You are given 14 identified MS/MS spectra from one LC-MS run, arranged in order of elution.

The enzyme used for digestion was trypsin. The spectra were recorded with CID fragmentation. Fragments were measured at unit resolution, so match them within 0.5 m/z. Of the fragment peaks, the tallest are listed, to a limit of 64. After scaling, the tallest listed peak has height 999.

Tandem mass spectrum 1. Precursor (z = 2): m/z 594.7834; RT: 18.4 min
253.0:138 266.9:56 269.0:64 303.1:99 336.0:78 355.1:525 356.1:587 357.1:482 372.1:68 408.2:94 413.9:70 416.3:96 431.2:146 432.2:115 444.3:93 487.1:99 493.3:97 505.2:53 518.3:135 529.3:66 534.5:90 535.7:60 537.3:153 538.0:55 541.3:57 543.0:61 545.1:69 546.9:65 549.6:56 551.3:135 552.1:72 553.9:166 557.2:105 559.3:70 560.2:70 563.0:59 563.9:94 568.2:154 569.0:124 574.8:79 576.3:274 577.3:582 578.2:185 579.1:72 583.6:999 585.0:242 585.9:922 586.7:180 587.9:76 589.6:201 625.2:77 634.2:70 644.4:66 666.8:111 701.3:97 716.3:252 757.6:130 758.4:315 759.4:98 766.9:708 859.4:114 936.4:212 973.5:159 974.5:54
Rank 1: NTNTGGPDGSIR, 0.99
Mods: none
Formula: C46H77N17O20
Theoretical neutral mass: 1187.5531 Da
Intensity explained: 19%
Annotated peaks:
y6 644.4
y7 701.3
y8 758.4
y9 859.4
y10 973.5
b4 431.2
b6 545.1
b7-NH3 625.2
prec-H2O++ 585.9
y8 M+1 759.4
y10 M+1 974.5

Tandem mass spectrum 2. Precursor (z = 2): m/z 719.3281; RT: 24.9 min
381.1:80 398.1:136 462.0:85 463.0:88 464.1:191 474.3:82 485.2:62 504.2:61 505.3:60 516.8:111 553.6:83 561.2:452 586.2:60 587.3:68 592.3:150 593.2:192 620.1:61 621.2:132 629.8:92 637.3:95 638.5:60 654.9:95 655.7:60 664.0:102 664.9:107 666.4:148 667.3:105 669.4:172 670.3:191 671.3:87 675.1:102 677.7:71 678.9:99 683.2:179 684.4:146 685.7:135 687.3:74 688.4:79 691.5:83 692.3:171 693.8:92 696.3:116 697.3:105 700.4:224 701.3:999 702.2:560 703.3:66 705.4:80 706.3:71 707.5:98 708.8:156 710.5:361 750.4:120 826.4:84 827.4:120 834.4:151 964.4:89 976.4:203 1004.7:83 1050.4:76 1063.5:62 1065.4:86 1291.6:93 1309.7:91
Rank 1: KEDGEEGGGGFIDK, 0.98
Mods: none
Formula: C60H92N16O25
Theoretical neutral mass: 1436.6420 Da
Intensity explained: 18%
Annotated peaks:
y8 750.4
y11 1065.4
y13 1309.7
b6 688.4
b11 1063.5
b13 1291.6
y4-H2O 504.2
y5-H2O 561.2
b6-H2O 670.3
prec-H2O++ 710.5

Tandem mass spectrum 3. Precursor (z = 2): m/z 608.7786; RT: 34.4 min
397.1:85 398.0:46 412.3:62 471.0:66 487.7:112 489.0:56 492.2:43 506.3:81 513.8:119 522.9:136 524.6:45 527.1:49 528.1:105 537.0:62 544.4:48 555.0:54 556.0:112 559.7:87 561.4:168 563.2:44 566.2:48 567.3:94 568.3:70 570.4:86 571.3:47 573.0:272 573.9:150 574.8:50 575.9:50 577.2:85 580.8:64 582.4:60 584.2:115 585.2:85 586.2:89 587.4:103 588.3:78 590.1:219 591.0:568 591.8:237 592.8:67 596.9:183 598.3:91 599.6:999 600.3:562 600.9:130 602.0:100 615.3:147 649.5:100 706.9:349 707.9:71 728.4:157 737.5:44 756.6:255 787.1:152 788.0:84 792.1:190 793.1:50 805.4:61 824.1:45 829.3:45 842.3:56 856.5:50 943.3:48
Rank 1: GDTNTISMSYK, 0.99
Mods: none
Formula: C50H81N13O20S
Theoretical neutral mass: 1215.5442 Da
Intensity explained: 23%
Annotated peaks:
y3 397.1
y4 528.1
y5 615.3
y6 728.4
y7 829.3
y8 943.3
y9++ 522.9
b5 489.0
b6-H2O 584.2
prec-H2O++ 599.6

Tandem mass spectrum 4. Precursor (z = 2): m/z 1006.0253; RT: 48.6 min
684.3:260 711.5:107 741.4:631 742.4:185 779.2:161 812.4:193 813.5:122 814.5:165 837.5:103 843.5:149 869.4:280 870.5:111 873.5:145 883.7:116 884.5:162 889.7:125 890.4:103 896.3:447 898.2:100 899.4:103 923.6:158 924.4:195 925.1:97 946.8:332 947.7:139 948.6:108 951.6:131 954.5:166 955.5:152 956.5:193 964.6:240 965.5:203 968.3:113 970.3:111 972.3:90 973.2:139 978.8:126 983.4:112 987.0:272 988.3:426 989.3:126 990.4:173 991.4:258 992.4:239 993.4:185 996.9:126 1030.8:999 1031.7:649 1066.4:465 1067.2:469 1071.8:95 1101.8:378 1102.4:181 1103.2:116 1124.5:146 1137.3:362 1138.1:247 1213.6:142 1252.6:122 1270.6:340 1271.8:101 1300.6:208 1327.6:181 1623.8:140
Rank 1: EVVAAAAVSDGTAGAGPGAAGLAK, 0.90
Mods: none
Formula: C85H143N25O31
Theoretical neutral mass: 2010.0382 Da
Intensity explained: 24%
Annotated peaks:
y8 684.3
y9 741.4
y10 812.4
y11 869.4
y15 1213.6
y16 1300.6
b8 711.5
b15 1270.6
b16 1327.6
b20 1623.8
b13-H2O 1124.5
b15-H2O 1252.6
prec-H2O++ 996.9
y9 M+1 742.4
y10 M+1 813.5
y11 M+1 870.5

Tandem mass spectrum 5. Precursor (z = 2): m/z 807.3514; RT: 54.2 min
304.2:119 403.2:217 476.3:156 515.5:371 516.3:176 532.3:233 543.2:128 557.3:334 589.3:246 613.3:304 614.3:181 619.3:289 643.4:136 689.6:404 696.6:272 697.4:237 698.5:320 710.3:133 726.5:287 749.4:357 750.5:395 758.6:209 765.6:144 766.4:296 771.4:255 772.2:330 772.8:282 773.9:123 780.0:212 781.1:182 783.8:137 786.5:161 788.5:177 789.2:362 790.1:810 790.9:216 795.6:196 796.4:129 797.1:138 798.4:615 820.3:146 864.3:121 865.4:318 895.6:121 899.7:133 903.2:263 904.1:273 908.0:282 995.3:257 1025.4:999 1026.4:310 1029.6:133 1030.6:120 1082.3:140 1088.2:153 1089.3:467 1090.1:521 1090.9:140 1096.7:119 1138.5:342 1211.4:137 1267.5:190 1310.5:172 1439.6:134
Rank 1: AFQELC(+57.02)DMSEVER, 0.99
Mods: carbamidomethylation on C6
Formula: C66H104N18O25S2
Theoretical neutral mass: 1612.6861 Da
Intensity explained: 39%
Annotated peaks:
y2 304.2
y3 403.2
y4 532.3
y5 619.3
y6 750.5
y7 865.4
y8 1025.4
y9 1138.5
y10 1267.5
y11++ 698.5
y12++ 772.2
b4 476.3
b5 589.3
b6 749.4
b7 864.3
b8 995.3
b9 1082.3
b10 1211.4
b11 1310.5
b12 1439.6
prec-H2O++ 798.4
y8 M+1 1026.4

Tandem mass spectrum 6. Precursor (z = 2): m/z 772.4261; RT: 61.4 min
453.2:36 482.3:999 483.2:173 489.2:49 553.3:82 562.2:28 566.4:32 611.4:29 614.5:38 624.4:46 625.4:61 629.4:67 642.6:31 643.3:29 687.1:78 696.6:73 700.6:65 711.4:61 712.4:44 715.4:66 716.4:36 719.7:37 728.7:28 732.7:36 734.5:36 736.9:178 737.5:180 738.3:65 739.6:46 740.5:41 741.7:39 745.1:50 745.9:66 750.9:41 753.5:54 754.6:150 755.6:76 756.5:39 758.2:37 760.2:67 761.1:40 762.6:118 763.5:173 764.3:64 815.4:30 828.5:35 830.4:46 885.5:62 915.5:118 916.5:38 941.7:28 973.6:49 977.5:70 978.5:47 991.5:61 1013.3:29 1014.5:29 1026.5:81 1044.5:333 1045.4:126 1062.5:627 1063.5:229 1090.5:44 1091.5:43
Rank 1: VEVTTVFGSAAPPLR, 0.90
Mods: none
Formula: C70H114N18O21
Theoretical neutral mass: 1542.8406 Da
Intensity explained: 55%
Annotated peaks:
y4 482.3
y5 553.3
y6 624.4
y7 711.4
y9 915.5
y10 1014.5
b6 629.4
b10 991.5
b11 1062.5
b6-H2O 611.4
b8-H2O 815.4
b10-H2O 973.6
b11-H2O 1044.5
prec-H2O++ 763.5
y4 M+1 483.2
y9 M+1 916.5
b11-H2O M+1 1045.4
b11 M+1 1063.5

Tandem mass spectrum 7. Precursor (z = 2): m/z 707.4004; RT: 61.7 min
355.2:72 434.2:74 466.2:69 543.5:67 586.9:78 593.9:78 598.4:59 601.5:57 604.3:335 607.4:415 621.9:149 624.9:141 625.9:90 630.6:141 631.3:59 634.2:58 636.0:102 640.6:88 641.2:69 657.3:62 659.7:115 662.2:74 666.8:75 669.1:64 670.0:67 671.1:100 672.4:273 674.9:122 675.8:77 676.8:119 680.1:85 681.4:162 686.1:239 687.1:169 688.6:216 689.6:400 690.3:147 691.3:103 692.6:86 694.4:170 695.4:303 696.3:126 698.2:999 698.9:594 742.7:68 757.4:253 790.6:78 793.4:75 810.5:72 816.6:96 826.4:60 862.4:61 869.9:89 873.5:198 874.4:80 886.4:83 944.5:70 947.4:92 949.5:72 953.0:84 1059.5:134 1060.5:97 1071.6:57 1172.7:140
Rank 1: QLIGEGLVGLTGEK, 0.90
Mods: none
Formula: C62H108N16O21
Theoretical neutral mass: 1412.7875 Da
Intensity explained: 29%
Annotated peaks:
y4 434.2
y6 604.3
y8 816.6
y9 873.5
y11 1059.5
y12 1172.7
y12++ 586.9
b3 355.2
b6 598.4
b8 810.5
b7-NH3 694.4
b8-NH3 793.4
prec-H2O++ 698.2
y9 M+1 874.4
y11 M+1 1060.5

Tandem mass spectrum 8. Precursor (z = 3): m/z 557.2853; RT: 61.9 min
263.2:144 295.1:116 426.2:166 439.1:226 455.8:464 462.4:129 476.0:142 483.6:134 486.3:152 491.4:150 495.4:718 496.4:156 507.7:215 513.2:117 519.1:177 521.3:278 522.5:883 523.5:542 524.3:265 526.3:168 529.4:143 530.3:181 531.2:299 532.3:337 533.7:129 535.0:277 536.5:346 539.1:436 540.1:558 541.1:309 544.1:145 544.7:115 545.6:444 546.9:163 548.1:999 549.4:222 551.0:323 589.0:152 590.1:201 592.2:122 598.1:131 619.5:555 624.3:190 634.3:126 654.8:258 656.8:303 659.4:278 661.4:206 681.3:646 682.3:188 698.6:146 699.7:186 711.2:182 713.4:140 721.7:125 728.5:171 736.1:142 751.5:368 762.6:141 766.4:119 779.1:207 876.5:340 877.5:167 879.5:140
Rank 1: QVSTAFLELGEGYQK, 0.98
Mods: none
Formula: C75H116N18O25
Theoretical neutral mass: 1668.8359 Da
Intensity explained: 18%
Annotated peaks:
y5 624.3
y6 681.3
y8++ 462.4
y9++ 519.1
b6 634.3
b8 876.5
b13++ 698.6
b9++ or y4 495.4
b14++ or y14-H2O++ 762.6
y6 M+1 682.3
b8 M+1 877.5

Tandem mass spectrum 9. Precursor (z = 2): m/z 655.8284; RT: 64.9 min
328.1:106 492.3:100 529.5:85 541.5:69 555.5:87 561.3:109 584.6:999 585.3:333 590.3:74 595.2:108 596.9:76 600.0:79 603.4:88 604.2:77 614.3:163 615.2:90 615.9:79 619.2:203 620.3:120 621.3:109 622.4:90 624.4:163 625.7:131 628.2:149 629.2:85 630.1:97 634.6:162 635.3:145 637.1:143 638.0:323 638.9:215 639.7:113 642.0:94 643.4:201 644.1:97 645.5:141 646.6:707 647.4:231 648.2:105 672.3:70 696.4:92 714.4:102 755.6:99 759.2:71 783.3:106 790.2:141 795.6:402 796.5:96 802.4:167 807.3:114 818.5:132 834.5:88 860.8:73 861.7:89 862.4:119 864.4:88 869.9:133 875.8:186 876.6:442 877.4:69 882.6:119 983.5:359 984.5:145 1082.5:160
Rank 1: DLVTSFSGLEDK, 0.99
Mods: none
Formula: C57H91N13O22
Theoretical neutral mass: 1309.6402 Da
Intensity explained: 25%
Annotated peaks:
y5 561.3
y7 795.6
y8 882.6
y9 983.5
y9++ 492.3
y10 1082.5
b3 328.1
b8 807.3
y8-H2O 864.4
prec-H2O++ 646.6
y7 M+1 796.5
y9 M+1 984.5

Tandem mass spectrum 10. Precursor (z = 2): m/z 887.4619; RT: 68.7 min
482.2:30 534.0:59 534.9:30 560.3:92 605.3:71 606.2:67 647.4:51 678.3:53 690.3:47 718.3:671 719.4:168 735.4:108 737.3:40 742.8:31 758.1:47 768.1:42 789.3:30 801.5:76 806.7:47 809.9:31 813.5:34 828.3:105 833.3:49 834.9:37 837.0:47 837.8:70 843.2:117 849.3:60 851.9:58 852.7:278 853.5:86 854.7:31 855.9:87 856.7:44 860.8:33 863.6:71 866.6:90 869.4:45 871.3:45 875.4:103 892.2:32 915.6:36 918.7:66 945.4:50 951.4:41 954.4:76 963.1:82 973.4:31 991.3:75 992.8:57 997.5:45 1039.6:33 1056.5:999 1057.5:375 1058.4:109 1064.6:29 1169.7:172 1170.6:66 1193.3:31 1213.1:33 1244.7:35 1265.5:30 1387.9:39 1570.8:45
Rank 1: YWIAALPVADDNVAAGK, 0.90
Mods: none
Formula: C82H124N20O24
Theoretical neutral mass: 1772.9097 Da
Intensity explained: 48%
Annotated peaks:
y8 789.3
y11 1056.5
y12 1169.7
b5 605.3
b6 718.3
b15 1570.8
y9-NH3 843.2
y11-NH3 1039.6
a6 690.3
b6 M+1 719.4
y11 M+1 1057.5
y12 M+1 1170.6

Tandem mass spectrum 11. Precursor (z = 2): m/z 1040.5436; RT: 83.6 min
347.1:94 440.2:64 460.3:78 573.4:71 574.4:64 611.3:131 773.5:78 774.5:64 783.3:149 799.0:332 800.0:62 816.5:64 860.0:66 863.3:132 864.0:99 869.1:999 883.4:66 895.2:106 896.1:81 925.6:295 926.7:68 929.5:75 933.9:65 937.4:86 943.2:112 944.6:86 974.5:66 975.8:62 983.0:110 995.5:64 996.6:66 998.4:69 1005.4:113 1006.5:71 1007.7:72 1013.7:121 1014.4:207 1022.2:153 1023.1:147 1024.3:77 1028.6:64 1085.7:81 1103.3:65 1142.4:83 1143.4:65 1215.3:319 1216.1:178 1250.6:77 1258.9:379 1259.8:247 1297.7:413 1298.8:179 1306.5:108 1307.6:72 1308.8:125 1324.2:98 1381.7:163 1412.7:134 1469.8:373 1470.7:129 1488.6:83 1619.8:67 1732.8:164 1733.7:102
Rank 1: TELPAVGDPDGVIDELQALK, 0.90
Mods: none
Formula: C91H150N22O33
Theoretical neutral mass: 2079.0736 Da
Intensity explained: 40%
Annotated peaks:
y7 816.5
y8 929.5
y9 1028.6
y10 1085.7
y12 1297.7
y13 1412.7
y14 1469.8
y17++ 869.1
y18++ 925.6
b6 611.3
b8 783.3
b10 995.5
y17-H2O++ 860.0
b17-NH3 1732.8
y12 M+1 1298.8
y14 M+1 1470.7
b17-NH3 M+1 1733.7

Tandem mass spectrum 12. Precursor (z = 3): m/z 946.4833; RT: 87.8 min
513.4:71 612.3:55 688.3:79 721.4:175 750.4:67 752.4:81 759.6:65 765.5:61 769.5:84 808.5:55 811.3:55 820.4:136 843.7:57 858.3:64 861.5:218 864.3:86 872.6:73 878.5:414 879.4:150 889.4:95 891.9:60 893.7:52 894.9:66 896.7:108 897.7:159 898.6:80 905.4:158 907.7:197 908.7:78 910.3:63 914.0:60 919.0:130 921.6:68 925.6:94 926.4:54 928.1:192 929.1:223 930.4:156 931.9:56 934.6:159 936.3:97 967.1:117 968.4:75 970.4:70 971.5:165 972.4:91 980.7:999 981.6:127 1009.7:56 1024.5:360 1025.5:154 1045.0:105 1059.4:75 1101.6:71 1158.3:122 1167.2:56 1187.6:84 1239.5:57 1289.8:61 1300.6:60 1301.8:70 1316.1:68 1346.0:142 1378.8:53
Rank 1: IFYVLNQPPEVWNGGVGFVSQDMIK, 0.90
Mods: none
Formula: C133H197N31O36S
Theoretical neutral mass: 2836.4258 Da
Intensity explained: 48%
Annotated peaks:
y6 721.4
y7 820.4
y9 1024.5
y14++ 769.5
y17++ 931.9
y18++ 980.7
y19++ 1045.0
y20++ 1101.6
y21++ 1158.3
b6 750.4
b7 878.5
b11 1300.6
b16++ 907.7
b17++ 936.3
b18++ 1009.7
y18-H2O++ 971.5
b7-NH3 861.5
b7 M+1 879.4
y9 M+1 1025.5

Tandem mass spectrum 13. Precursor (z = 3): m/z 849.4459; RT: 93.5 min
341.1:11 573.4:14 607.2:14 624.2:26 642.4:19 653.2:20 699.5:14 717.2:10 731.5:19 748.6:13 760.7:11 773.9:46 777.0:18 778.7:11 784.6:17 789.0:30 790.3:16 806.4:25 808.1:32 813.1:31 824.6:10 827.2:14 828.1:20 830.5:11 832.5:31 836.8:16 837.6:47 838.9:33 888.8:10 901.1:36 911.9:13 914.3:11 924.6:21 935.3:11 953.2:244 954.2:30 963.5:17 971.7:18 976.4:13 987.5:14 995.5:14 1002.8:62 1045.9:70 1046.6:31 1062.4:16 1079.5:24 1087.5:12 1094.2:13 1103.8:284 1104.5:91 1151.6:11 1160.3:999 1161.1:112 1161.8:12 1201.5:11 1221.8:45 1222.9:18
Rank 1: NILDSVGAEADEEKLEFLLAELK, 0.99
Mods: none
Formula: C113H184N26O40
Theoretical neutral mass: 2545.3163 Da
Intensity explained: 63%
Annotated peaks:
y13++ 789.0
y16++ 924.6
y17++ 953.2
y18++ 1002.8
y19++ 1045.9
y20++ 1103.8
y21++ 1160.3
y21+++ 773.9
b20++ 1079.5
b6-H2O 624.2

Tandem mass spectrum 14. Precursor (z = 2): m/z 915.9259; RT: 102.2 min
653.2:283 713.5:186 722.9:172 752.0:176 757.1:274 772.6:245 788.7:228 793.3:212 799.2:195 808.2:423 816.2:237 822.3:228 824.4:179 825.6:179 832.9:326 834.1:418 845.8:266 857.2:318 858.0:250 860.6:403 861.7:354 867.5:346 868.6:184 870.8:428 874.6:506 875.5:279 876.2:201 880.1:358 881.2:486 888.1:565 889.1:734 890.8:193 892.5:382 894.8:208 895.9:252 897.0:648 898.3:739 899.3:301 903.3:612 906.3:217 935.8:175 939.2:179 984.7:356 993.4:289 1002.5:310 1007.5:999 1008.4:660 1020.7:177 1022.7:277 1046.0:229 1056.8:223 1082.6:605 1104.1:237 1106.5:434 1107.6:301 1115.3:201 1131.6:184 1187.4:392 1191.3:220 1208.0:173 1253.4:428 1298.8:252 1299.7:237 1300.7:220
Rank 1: EDADFFVDVM(+15.99)DIALSK, 0.90
Mods: oxidation on M10
Formula: C81H123N17O29S
Theoretical neutral mass: 1829.8393 Da
Intensity explained: 18%
Annotated peaks:
y7 793.3
y8 892.5
y9 1007.5
y10 1106.5
y11 1253.4
b7 824.4
b8 939.2
y9 M+1 1008.4
y10 M+1 1107.6